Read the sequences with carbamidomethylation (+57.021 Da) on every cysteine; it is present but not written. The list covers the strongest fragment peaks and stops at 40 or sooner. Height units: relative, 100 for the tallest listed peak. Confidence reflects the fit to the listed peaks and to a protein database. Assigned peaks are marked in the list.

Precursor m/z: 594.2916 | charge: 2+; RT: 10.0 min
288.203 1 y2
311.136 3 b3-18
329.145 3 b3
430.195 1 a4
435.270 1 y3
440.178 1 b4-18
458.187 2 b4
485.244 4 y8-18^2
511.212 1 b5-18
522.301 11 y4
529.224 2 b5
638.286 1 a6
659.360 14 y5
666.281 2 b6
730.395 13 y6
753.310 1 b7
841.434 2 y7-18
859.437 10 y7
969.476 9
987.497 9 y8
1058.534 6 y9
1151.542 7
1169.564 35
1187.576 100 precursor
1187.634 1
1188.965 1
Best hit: EAQEAHSFIR, probability 99%
Chemical formula: C51H78N16O17; Calculated mass: 1186.5731 Da; Bond coverage: 8 of 9; Protein match: Triosephosphate isomerase (tpiA, B2UP29); Measured neutral mass: 1186.569 Da; Residues the ladder does not order: I9-R10

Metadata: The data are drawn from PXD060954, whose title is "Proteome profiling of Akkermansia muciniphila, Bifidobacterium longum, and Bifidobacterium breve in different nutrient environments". Source organism: Akkermansia muciniphila ATCC BAA-835. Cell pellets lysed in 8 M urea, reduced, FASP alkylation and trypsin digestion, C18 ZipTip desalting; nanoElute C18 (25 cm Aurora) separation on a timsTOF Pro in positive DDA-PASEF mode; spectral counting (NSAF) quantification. Sample conditions: strain: ATCC BAA-835; treatment: monoculture; medium: BHI base medium; material: cell pellet; time: 24 h. Enzyme used for proteolysis: trypsin. The instrument in this experiment was timsTOF Pro.